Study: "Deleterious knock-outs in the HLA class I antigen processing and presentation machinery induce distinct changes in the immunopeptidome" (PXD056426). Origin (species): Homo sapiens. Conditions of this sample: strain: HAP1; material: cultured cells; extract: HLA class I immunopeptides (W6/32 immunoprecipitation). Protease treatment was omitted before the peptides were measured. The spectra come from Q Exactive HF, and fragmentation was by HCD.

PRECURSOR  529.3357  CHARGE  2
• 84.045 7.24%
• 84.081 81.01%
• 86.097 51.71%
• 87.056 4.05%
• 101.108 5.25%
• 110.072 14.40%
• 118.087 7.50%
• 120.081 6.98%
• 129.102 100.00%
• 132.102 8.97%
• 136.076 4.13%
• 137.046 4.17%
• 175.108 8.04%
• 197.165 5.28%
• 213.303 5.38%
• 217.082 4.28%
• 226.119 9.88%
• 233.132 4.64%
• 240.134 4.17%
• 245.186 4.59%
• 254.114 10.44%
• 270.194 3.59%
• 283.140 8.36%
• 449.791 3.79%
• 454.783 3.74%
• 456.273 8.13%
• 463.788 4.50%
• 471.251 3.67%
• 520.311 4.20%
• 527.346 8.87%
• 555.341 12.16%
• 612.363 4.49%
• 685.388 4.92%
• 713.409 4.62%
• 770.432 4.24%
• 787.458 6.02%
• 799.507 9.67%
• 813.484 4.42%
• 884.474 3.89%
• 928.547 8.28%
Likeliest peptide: KLSEINKLL [0.70]; else KLSLENKLL [0.20]
More than one peptide fits the precursor and some of the fragments.
Observed mass: 1056.657 Da
Peak labels, taking the likeliest candidate: imm. E-H2O = 84.045; imm. K-NH3 = 84.081; imm. L/I = 86.097; imm. N = 87.056; a1 = 101.108; y1 = 132.102; y2 = 245.186; b8-H2O++ = 454.783; b8++ = 463.788; b6 = 685.388; b7 = 813.484